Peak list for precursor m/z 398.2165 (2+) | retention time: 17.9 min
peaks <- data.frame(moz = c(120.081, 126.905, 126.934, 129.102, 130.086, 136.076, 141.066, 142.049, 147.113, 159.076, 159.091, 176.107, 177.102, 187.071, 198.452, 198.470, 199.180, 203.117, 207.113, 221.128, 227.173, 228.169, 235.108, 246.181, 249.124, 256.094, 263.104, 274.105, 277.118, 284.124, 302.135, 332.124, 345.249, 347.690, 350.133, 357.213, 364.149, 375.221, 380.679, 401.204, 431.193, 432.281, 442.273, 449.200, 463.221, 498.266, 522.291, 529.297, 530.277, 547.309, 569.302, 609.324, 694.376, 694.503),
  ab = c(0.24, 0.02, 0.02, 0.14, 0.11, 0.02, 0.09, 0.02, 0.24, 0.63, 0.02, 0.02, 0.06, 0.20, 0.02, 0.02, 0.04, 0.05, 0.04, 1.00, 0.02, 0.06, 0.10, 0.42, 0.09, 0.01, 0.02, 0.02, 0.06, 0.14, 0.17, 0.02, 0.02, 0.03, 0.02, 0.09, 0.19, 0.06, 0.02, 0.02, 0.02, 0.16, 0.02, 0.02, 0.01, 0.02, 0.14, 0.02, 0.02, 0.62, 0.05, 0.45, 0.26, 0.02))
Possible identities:
  TFDSVVK - confident, 99%
Modifications: none; Chemical formula: C36H58N8O12; Calculated mass: 794.4174 Da; Share of listed intensity explained: 65%; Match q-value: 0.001; Order not fixed by the main ion series: none
Labelled peaks:
- 147.11: y_1
- 246.18: y_2
- 345.25: y_3
- 432.28: y_4
- 547.31: y_5
- 694.38: y_6
- 347.69: y_6++
- 249.12: b_2
- 364.15: b_3
- 129.10: y_1-H2O
- 130.09: y_1-NH3
- 228.17: y_2-H2O
- 529.30: y_5-H2O
- 530.28: y_5-NH3
- 221.13: a_2
- 235.11: FD-CO internal
- 263.10: FD internal
- 284.12: DSV-H2O internal
- 302.14: DSV internal
- 332.12: FDS-H2O internal
- 350.13: FDS internal
- 401.20: DSVV internal
- 449.20: FDSV internal
- 120.08: immonium F

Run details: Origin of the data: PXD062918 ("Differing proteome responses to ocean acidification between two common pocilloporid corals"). Organism: Stylophora pistillata. Tissue lysed in 5% SDS buffer with grinding and sonication, reduced (DTT), alkylated (IAA), ethanol-precipitated, digested with trypsin, C18 SPE desalted; label-free LC-MS/MS on Q Exactive HF (P. damicornis) and Orbitrap Fusion Lumos. Recorded for this sample: material: whole body tissue; treatment: seawater pCO2 ~940 ppm; time: 62 days; medium: seawater at 28 C; method: Q Exactive HF, label-free. The proteins were cleaved with trypsin. Fragmentation mode: HCD.